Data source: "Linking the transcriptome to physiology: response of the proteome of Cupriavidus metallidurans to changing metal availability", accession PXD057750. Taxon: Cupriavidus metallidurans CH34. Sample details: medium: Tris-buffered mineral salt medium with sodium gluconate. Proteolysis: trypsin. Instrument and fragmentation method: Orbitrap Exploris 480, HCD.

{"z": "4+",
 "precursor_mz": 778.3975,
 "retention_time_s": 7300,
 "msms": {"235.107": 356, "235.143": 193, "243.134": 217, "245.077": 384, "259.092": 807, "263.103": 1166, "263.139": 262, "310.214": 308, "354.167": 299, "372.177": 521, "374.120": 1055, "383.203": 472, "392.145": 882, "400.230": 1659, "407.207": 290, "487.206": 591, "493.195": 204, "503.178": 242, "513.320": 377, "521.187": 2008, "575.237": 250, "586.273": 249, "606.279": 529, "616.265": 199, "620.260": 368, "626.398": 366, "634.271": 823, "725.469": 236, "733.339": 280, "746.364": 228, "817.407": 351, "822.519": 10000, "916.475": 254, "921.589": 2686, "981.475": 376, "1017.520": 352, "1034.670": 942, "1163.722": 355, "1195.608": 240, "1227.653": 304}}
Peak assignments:
  746.364 y6
  817.407 y7
  916.475 y8
  1017.520 y9
  1227.653 y11
  243.134 b4++
Best candidate: QMKPGSVVVDLAAAQGGNC(+57.02)PLTVADEVVER (prob. 0.60); else none of these (prob. 0.40)
Likely interfering peptide: FDEEIVPVLIPQR (2+), giving b2 263.103, b3 392.145, y3 400.230, b4 521.187, y5 626.398, b5 634.271, y6 725.469, b6 733.339, y7 822.519, y8 921.589, y9 1034.670, y10 1163.722